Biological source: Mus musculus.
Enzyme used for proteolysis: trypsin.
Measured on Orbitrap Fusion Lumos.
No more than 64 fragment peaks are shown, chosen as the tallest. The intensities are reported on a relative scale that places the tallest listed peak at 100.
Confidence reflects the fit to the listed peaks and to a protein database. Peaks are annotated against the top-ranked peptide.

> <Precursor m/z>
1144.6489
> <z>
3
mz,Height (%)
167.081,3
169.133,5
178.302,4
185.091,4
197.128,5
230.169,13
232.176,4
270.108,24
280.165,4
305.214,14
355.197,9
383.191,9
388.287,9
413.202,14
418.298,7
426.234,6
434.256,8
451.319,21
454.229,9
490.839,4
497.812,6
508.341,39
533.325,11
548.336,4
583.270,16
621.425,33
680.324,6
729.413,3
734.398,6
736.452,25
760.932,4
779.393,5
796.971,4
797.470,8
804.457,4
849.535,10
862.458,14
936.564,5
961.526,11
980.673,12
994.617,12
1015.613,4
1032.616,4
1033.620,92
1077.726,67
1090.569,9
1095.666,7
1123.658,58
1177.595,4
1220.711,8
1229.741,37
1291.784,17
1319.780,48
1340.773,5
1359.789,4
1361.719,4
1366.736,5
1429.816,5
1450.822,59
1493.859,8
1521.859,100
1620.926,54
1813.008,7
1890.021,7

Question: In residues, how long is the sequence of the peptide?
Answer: 24 amino acid residues.

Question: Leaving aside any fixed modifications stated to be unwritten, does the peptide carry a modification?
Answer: Yes. Mods: a TMTpro tag on the N-terminus, a TMTpro tag on K3 and a TMTpro tag on K24.

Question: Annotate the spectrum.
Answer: 451.319 = y1, 508.341 = y2, 621.425 = y3, 736.452 = y4, 849.535 = y5, 936.564 = y6, 1033.620 = y7, 1229.741 = y9, 1429.816 = y11, 434.256 = b1, 994.617 = b3, 497.812 = b3 2+, 1123.658 = b4, 1220.711 = b5, 1319.780 = b6, 1450.822 = b7, 1521.859 = b8, 1620.926 = b9, 1890.021 = b12, 1015.613 = y7-H2O, 1340.773 = y10-H2O, 1095.666 = a4, 1291.784 = a6, 1493.859 = a8, 167.081 = internal-PS-H2O, 169.133 = internal-PV-CO, 185.091 = internal-PS, 197.128 = internal-PV, 270.108 = internal-PGD, 383.191 = internal-PGDL, 413.202 = internal-PSLD, 454.229 = internal-PGDLA, 583.270 = internal-PGDLAE, 305.214 = cleaved tag

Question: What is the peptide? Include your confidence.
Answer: [+304.2071]-EQK[+304.2071]EPVMAVPGDLAEPVPSLDLGK[+304.2071]
Probability correct: 99%
Runners-up: nothing close

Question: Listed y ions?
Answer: y1, y2, y3, y4, y5, y6, y7, y9 and y11.

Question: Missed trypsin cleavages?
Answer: 1 left uncut: after K3.